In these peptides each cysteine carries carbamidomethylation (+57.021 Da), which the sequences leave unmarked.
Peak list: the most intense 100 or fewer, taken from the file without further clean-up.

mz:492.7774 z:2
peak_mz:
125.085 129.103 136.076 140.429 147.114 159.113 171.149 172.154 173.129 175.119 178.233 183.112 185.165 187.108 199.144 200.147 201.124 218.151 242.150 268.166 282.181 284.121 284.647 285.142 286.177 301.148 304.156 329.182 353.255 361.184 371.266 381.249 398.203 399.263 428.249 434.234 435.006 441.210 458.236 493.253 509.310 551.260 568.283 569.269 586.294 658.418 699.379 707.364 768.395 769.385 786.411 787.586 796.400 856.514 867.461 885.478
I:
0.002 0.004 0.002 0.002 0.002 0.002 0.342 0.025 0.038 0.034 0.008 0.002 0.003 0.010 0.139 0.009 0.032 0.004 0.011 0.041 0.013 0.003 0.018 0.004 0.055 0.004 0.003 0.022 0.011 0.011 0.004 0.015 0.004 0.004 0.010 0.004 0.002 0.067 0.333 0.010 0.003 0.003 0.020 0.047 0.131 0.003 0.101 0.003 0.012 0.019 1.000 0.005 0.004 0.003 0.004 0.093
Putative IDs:
#1 VVSLQPGER (confidence 99%)
Modified residues: none; Monoisotopic mass: 983.5400 Da; Precursor mass error: +0.3 ppm; Intensity explained: 96%; Bond coverage: 7 of 8; Residues the ladder does not order: G7-E8
Ion assignments: y1 = 175.119, y3 = 361.184, y4 = 458.236, y5 = 586.294, y6 = 699.379, y7 = 786.411, y8 = 885.478, b2 = 199.144, b3 = 286.177, b4 = 399.263, y4-NH3 = 441.210, y5-H2O = 568.283, y5-NH3 = 569.269, y5-H2O++ = 284.647, y7-H2O = 768.395, y7-NH3 = 769.385, y8-H2O = 867.461, y8-H2O++ = 434.234, b3-H2O = 268.166, b4-H2O = 381.249, b5-H2O = 509.310, a2 = 171.149, a4 = 371.266, internal VS-CO = 159.113, internal SL-CO = 173.129, internal SL-H2O = 183.112, internal VS = 187.108, internal SL = 201.124, internal LQ = 242.150, internal SLQ = 329.182, internal VSLQ = 428.249, a2 isotope = 172.154, b2 isotope = 200.147

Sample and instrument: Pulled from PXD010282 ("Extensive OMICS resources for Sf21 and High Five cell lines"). Organisms in this study: Spodoptera frugiperda and Trichoplusia ni. Sample details: strain: High Five; material: cells; extract: tryptic peptides, high pH reversed-phase prefractionated; method: MaxQuant Andromeda peak list, HCD FTMS. The peptides come from proteins digested with trypsin. Multiply charged fragments may be listed at their singly charged m/z, since the data were charge-deconvoluted.